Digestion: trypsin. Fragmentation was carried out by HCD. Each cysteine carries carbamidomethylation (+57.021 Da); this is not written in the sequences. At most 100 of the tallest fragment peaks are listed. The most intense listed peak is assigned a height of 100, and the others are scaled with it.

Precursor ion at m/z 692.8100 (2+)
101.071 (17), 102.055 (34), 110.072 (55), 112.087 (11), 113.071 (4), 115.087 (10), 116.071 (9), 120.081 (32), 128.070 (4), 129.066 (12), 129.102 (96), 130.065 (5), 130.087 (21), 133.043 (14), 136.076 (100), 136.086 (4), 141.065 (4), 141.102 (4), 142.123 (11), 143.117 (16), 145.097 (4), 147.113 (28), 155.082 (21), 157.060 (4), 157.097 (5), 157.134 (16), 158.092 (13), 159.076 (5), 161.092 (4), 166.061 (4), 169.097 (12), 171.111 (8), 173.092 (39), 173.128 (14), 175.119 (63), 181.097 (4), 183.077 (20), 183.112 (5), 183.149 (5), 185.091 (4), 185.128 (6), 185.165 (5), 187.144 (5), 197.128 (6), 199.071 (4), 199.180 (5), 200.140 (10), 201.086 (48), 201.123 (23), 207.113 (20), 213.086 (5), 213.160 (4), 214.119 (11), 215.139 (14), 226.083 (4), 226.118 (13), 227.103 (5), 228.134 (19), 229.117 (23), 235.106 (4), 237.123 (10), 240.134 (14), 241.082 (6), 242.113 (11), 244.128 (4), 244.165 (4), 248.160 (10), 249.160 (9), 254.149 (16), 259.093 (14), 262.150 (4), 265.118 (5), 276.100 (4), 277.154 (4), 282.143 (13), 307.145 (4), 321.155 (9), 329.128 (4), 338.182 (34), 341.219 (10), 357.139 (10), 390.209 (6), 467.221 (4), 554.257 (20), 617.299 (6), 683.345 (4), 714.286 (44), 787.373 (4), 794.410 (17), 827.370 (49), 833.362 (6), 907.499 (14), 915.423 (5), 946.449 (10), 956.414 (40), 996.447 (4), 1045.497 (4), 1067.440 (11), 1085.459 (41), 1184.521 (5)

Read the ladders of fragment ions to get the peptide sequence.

Precursor at m/z 692.8100 and 2+, hence neutral mass 1383.605 Da.

Starting from water plus a proton (19.018), the y series reads from the C-terminus:
y1 175.119: +156.101 = R
y2 338.182: +163.063 = Y
y3 467.221: +129.039 = E
y4 554.257: +87.036 = S
y5 714.286: +160.029 = C(+57.02)
y6 827.370: +113.084 = L/I
y7 956.414: +129.044 = E
y8 1085.459: +129.045 = perhaps E
y9 1184.521: +99.062 = V
Going from the last y ion to the whole peptide (MH+): 200.09 = a gap that fits A + E (order open)

Putting the steps together: <gap 200.09>V<gap 129.045>ELCSEYR. This is not a full sequence. L is written for L/I.

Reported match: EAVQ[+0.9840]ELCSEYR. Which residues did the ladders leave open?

The gap of 200.09 is EA, calculated 200.080.
The gap of 129.045 is Q[+0.9840], calculated 129.043.
The whole peptide comes to 1383.598 Da, against 1383.605 measured.

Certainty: very high
Assigned peaks:
  102.055 a1
  112.087 immonium R-NH3
  133.043 immonium C(cam)
  136.076 immonium Y
  143.117 internal AV-CO
  158.092 y1-NH3
  171.111 internal AV
  173.092 a2
  175.119 y1
  183.077 b2-H2O
  201.086 b2
  201.123 internal VQ[+0.9840]-CO
  229.117 internal VQ[+0.9840]
  241.082 internal Q[+0.9840]E-H2O
  259.093 internal Q[+0.9840]E
  282.143 b3-H2O
  321.155 y2-NH3
  338.182 y2
  467.221 y3
  554.257 y4
  714.286 y5
  827.370 y6
  956.414 y7
  1067.440 y8-H2O
  1085.459 y8
  1184.521 y9